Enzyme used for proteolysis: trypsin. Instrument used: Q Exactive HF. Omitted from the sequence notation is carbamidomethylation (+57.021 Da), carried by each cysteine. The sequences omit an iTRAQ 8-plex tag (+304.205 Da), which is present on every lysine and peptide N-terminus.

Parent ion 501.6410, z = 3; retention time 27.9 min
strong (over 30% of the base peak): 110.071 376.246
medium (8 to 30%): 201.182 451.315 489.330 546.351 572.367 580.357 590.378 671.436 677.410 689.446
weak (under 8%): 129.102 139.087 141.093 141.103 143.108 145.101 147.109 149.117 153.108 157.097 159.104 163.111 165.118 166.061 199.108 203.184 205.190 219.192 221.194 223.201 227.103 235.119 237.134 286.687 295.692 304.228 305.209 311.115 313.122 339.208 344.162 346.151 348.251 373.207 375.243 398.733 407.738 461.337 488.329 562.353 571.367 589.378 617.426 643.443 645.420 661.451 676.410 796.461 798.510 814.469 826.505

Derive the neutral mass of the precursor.
1501.901 Da = 3 × (m/z − 1.00728).

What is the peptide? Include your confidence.
AITVHPEK
ID confidence: confident, 99%

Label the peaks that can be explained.
- immonium H, 110.071
- int. PE-CO, 199.108
- int. PE, 227.103
- int. HP, 235.119
- int. VH, 237.134
- intact tag, 305.209
- y3++, 339.208
- a1, 348.251
- b1, 376.246
- y4-H2O++, 398.733
- y4++, 407.738
- y1, 451.315
- a2, 461.337
- b2, 489.330
- b3-H2O, 572.367
- y2, 580.357
- b3, 590.378
- a4, 661.451
- b4-H2O, 671.436
- y3, 677.410
- b4, 689.446
- y4-H2O, 796.461
- a5, 798.510
- y4, 814.469
- b5, 826.505

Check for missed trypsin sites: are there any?
Zero missed sites.

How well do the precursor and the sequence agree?
The calculated m/z comes out at 501.6432, for an error of -4.4 ppm.